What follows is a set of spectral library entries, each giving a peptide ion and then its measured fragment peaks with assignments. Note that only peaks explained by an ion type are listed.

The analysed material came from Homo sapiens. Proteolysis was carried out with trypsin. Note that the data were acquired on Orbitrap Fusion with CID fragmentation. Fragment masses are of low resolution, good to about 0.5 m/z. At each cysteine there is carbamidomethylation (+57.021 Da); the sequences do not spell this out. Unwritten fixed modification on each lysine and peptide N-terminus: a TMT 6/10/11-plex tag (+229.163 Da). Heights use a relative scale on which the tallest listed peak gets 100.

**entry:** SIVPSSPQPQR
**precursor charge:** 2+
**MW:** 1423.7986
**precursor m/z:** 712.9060
289.21|6.5% a1
317.21|19.5% b1
383.23|11.5% y3-NH3
400.27|8.7% y3
402.30|10.9% a2
412.26|6.1% b2-H2O
430.30|49.5% b2
431.30|10.9% b2 isotope
501.39|13.3% a3
529.41|82.5% b3
530.35|23.0% b3 isotope
625.37|7.4% y5
695.46|21.3% b5-H2O
696.35|3.5% b5-H2O isotope
704.21|26.3% p-H2O 2+
799.43|3.6% y7
800.51|10.1% b6
801.46|6.6% b6 isotope
896.52|100.0% y8
995.57|23.9% y9
996.54|16.0% y9 isotope
1025.57|19.6% b8
1026.60|14.7% b8 isotope
1108.62|10.9% y10
1109.63|8.1% y10 isotope
1250.71|5.7% b10
1251.69|3.2% b10 isotope
Confidence: firm, 99%

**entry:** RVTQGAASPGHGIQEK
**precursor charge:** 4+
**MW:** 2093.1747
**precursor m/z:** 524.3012
376.27|18.7% y1
377.28|4.7% y1 isotope
422.05|25.6% b6 2+
431.43|31.6% b11 3+
450.40|100.0% b12 3+
488.14|43.5% b13 3+
505.32|27.0% y2
506.37|6.2% y2 isotope
519.90|10.1% p-H2O 4+
547.83|3.2% y8 2+
573.91|15.1% b15 3+
577.99|47.1% b10 2+
633.40|43.0% y3
634.38|10.7% y3 isotope
646.58|37.8% b11 2+
731.55|6.1% b13 2+
746.43|4.6% y4
803.52|17.3% y5
804.46|4.9% y5 isotope
Confidence: firm, 99%